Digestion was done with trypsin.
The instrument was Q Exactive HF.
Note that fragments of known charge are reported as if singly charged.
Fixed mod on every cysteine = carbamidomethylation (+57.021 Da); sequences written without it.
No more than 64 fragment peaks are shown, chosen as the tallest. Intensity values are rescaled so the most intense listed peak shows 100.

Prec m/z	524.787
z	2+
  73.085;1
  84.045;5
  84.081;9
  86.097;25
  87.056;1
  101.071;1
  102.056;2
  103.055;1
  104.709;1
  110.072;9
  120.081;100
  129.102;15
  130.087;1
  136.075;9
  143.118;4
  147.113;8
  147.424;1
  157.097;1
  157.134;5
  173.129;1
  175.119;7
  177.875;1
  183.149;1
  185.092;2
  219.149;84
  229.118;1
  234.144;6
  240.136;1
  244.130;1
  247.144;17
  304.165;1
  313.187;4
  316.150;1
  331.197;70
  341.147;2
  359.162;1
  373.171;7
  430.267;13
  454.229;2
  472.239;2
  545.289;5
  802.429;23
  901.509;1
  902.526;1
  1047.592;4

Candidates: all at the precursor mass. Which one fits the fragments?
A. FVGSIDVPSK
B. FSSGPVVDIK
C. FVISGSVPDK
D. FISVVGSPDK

The answer is A.

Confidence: very strong, 99%
Ions assigned: immonium F (120.081), a2+ (219.149), y3+ (331.197), immonium L/I (86.097), y8+ (802.429), b2+ (247.144), y1-H2O+ (129.102), y4+ (430.267), immonium K-NH3 (84.081), y1+ (147.113), internal GSID (373.171), y2+ (234.144), y5+ (545.289), y3-H2O+ (313.187), internal PS (185.092), b3+ (304.165), internal VG (157.097), internal VGS (244.130), internal SID (316.150), internal ID (229.118), y1-NH3+ (130.087)